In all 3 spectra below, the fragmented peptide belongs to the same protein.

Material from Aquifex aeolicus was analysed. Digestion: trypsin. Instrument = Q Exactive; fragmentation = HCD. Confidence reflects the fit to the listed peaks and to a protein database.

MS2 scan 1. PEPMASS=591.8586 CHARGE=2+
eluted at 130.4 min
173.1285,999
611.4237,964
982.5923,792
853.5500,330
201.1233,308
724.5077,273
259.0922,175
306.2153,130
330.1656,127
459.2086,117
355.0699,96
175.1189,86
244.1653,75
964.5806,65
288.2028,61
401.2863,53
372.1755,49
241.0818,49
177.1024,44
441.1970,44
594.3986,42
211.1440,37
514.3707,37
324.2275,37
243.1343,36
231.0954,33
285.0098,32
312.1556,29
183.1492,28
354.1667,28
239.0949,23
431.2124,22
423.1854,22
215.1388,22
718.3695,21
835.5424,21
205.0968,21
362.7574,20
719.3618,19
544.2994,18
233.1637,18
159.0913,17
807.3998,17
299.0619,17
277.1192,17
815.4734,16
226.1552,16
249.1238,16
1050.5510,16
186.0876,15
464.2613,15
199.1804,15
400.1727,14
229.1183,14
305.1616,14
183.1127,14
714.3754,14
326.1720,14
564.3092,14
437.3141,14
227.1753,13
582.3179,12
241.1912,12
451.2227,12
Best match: SIEELPLILR (confidence 0.99)
Peak assignments:
  175.1189 y1
  288.2028 y2
  401.2863 y3
  514.3707 y4
  611.4237 y5
  306.2153 y5²⁺
  724.5077 y6
  362.7574 y6²⁺
  853.5500 y7
  982.5923 y8
  201.1233 b2
  330.1656 b3
  459.2086 b4
  594.3986 y5-NH3
  835.5424 y7-H2O
  964.5806 y8-H2O
  183.1127 b2-H2O
  312.1556 b3-H2O
  441.1970 b4-H2O
  173.1285 a2
  431.2124 a4
  183.1492 int LP-CO
  199.1804 int LI-CO
  211.1440 int LP
  215.1388 int IE-CO
  227.1753 int LI
  231.0954 int EE-CO
  241.0818 int EE-H2O
  243.1343 int IE
  259.0922 int EE
  324.2275 int LPL
  354.1667 int IEE-H2O
  372.1755 int IEE
  437.3141 int LPLI

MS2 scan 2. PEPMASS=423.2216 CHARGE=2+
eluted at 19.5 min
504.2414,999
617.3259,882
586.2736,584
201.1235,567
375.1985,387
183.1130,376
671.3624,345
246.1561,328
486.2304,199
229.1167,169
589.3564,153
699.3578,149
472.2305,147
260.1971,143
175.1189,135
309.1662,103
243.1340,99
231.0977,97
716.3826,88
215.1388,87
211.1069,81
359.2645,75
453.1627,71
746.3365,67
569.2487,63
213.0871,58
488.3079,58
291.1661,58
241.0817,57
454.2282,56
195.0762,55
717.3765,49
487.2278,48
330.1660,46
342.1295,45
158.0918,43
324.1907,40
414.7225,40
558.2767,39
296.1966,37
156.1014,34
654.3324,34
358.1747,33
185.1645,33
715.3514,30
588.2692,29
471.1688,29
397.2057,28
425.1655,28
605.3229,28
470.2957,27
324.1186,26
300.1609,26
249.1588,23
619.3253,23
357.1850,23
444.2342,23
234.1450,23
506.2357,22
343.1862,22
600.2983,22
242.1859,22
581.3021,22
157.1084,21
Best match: EVIEEAR (confidence 0.99)
Peak assignments:
  175.1189 y1
  246.1561 y2
  375.1985 y3
  504.2414 y4
  617.3259 y5
  309.1662 y5²⁺
  229.1167 b2
  157.1084 y1-H2O
  158.0918 y1-NH3
  357.1850 y3-H2O
  358.1747 y3-NH3
  486.2304 y4-H2O
  300.1609 y5-H2O²⁺
  211.1069 b2-H2O
  324.1907 b3-H2O
  201.1235 a2
  215.1388 int IE-CO
  243.1340 int IE

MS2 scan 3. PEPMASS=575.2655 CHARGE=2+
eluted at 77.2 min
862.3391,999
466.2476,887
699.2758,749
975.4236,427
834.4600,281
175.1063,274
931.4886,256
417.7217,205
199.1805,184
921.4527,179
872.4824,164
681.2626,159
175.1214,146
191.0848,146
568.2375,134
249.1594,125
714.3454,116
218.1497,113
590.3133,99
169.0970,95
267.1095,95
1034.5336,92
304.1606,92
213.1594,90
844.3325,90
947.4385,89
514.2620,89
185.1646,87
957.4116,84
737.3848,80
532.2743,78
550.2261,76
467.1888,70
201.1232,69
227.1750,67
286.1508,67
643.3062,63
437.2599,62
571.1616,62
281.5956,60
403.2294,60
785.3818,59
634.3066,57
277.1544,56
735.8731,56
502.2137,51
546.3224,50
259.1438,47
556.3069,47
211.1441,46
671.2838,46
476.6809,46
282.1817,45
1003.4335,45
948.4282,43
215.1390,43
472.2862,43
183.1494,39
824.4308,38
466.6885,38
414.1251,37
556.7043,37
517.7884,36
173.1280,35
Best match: HEAETMYLVG (confidence 0.99)
Peak assignments:
  175.1063 y2
  267.1095 b2
  467.1888 b4
  568.2375 b5
  699.2758 b6
  862.3391 b7
  975.4236 b8
  550.2261 b5-H2O
  681.2626 b6-H2O
  844.3325 b7-H2O
  957.4116 b8-H2O
  671.2838 a6

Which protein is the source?
Acetolactate synthase (ilvB, O66759).

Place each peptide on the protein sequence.
SIEELPLILR (134-143), EVIEEAR (529-535), HEAETMYLVG (576-585).

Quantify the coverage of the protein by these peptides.
covered=27; length=585 residues; coverage=5%